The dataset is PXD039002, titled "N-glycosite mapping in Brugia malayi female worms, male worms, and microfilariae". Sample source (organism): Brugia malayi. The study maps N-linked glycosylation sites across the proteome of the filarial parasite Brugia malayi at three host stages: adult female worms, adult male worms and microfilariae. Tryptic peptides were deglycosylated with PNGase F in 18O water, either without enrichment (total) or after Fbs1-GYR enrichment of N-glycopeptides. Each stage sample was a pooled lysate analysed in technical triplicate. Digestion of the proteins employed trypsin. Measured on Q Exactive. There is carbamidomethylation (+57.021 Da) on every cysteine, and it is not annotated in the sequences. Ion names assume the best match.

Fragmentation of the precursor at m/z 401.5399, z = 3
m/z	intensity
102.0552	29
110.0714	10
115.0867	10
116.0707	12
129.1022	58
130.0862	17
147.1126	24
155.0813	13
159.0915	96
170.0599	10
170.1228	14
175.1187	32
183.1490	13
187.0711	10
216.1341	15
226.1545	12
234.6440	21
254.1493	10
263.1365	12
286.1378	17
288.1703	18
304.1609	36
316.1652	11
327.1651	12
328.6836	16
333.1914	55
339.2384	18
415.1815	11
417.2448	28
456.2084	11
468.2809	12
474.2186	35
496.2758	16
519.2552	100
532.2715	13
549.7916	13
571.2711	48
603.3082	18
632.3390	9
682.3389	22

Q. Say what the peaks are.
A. y1 +K 147.1126, y2 +W 333.1914, y4 +GE 519.2552, y5 +I 632.3390, b2 +SK 216.1341, b4 +EE 474.2186, b5 +P 571.2711, b5++ 286.1378, y1-H2O 129.1022, y1-NH3 130.0862, y2-NH3 316.1652, b3-H2O 327.1651, b4-H2O 456.2084, int(GE) 187.0711, immonium E 102.0552, immonium W 159.0915

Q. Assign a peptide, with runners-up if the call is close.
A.
1. SKEEPIGEWK, almost certain, 99%